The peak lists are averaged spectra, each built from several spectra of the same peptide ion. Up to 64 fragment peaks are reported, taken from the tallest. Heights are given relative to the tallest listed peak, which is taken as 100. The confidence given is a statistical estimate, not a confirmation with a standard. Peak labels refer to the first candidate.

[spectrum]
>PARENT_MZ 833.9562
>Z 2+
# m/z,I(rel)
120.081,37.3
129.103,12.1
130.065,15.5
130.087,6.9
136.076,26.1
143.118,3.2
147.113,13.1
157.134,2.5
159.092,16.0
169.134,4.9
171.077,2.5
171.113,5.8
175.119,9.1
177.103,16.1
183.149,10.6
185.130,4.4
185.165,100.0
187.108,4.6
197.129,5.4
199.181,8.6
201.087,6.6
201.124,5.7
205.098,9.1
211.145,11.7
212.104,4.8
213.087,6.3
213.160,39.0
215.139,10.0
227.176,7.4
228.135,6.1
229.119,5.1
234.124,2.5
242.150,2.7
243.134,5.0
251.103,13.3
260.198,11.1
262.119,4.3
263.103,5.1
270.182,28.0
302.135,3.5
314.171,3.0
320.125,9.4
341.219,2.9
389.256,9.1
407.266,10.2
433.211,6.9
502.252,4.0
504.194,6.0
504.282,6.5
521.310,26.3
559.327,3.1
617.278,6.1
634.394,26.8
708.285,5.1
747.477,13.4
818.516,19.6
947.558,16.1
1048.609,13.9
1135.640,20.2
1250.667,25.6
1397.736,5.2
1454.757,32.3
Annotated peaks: y1 147.113 | y2 260.198 | y3 407.266 | y4 521.310 | y5 634.394 | y6 747.477 | y7 818.516 | y8 947.558 | y9 1048.609 | y10 1135.640 | y11 1250.667 | y12 1397.736 | y13 1454.757 | b2 213.160 | b3 270.182 | y1-H2O 129.103 | y1-NH3 130.087 | y3-H2O 389.256 | y4-NH3 504.282 | a2 185.165 | int(IG-CO) 143.118 | int(AI-CO) 157.134 | int(IG) 171.113 | int(GF-CO) 177.103 | int(AI) 185.130 | int(II-CO) 199.181 | int(EA) 201.087 | int(GF) 205.098 | int(II) 227.176 | int(IN) 228.135 | int(NF-CO) 234.124 | int(NF) 262.119 | int(FD) 263.103 | int(TEA) 302.135 | int(EAI) 314.171 | int(GFD) 320.125 | int(IIN) 341.219 | int(IGFD) 433.211 | imm. F 120.081
Ranking:
- VIGFDSTEAIINFLK - 99%
Chemical formula: C78H123N17O23 | Calculated mass: 1665.8978 Da | Bonds covered: 13 of 14

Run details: The sample derives from Escherichia coli. Tandem mass spectra were obtained by HCD.